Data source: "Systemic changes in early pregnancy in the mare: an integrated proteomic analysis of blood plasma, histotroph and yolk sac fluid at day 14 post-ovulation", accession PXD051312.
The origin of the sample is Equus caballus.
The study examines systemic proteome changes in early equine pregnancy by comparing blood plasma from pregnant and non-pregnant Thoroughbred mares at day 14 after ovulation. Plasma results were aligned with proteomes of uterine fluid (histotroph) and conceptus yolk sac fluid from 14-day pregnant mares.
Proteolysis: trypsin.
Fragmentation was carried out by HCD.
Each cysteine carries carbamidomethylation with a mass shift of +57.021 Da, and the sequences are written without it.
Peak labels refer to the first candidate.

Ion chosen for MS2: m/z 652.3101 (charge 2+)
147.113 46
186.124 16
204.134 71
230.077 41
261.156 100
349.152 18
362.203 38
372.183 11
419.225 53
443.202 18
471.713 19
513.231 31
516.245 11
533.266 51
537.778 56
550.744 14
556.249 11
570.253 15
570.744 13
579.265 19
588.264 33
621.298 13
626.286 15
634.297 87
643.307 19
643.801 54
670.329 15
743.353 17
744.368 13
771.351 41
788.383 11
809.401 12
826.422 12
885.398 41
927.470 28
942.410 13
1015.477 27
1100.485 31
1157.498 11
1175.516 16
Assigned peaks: 147.113 (y1+), 204.134 (y2+), 261.156 (y3+), 362.203 (y4+), 419.225 (y5+), 533.266 (y6+), 670.329 (y7+), 826.422 (y8+), 927.470 (y9+), 537.778 (y10++), 230.077 (b3+), 634.297 (b6+), 771.351 (b7+), 885.398 (b8+), 443.202 (b8++), 942.410 (b9+), 471.713 (b9++), 1100.485 (b11+), 550.744 (b11++), 1157.498 (b12+), 579.265 (b12++), 186.124 (y2-H2O+), 516.245 (y6-NH3+), 809.401 (y8-NH3+), 513.231 (b10-H2O++), 570.253 (b12-H2O++), 570.744 (b12-NH3++), 743.353 (a7+), 643.307 (p-H2O++), 643.801 (p-NH3++)
Best match: GGDFTRHNGTGGK (99%)
Modified residues: none; Formula: C53H82N20O19; Precursor mass error: -0.7 ppm; Matched intensity: 86%; Bonds covered: 10 of 12; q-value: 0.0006; Source protein: Peptidyl-prolyl cis-trans isomerase (PPIA, F6X6A6); Protein positions: 64-76; Organism: Equus caballus; Precursor neutral mass: 1302.606 Da; Specificity: one end was not made by the enzyme; Stretches of unproven order: G1-D3